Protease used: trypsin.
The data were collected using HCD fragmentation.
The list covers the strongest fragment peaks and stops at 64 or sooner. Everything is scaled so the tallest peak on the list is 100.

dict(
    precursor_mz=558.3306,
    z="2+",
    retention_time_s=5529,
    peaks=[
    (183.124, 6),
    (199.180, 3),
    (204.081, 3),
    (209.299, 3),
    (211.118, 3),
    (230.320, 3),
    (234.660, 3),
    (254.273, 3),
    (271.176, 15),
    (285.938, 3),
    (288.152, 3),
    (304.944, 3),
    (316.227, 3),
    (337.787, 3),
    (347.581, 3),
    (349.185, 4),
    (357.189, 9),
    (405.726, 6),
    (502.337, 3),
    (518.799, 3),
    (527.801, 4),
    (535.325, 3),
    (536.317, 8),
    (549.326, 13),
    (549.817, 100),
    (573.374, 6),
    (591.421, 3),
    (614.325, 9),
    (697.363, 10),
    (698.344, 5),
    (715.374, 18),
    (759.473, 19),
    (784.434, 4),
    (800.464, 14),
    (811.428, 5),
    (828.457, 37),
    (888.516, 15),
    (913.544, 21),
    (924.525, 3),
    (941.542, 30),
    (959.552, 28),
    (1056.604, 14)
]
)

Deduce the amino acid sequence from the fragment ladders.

Precursor m/z = 558.3306, charge = 2+, neutral mass = 1114.647 Da.

Reading the y ions from the C-terminus, with water plus a proton (19.018) as the start:
y? 502.337: +483.319 = a gap, not read here
y? 573.374: +71.037 = A
y? 759.473: +186.099 = a gap that may be W, or S + V (this step gives no order)
y? 888.516: +129.043 = E
y? 959.552: +71.036 = A
What remains between the final y ion and the whole peptide (MH+)? 156.10 = R

With a proton (1.007) as the starting point, the b ladder from the N-terminus reads:
b? 357.189: +356.182 = a gap, not read here
b? 614.325: +257.136 = a gap that may be A + W, or E + K, or R + T (this step gives no order)
b? 715.374: +101.049 = T
b? 828.457: +113.083 = L/I
b? 941.542: +113.085 = L/I
Remainder from the last b ion to MH+ minus water: 156.10 = R

Combined: RAE{186.099}ATLLR. These steps give only the mass of each gap. Any L could be I.

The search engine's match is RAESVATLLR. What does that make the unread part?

The gap of 186.099 is SV, calculated 186.100.
Peptide mass: 1114.646 Da (calculated).

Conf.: very strong
Peak annotations: 211.118 = b2-NH3, 271.176 = y2-NH3, 349.185 = b7-H2O++, 357.189 = b3, 405.726 = b8-H2O++, 502.337 = y4, 549.326 = p-H2O++, 549.817 = p-NH3++, 573.374 = y5, 614.325 = b6, 697.363 = b7-H2O, 698.344 = b7-NH3, 715.374 = b7, 759.473 = y7, 800.464 = a8, 811.428 = b8-NH3, 828.457 = b8, 888.516 = y8, 913.544 = a9, 941.542 = b9, 959.552 = y9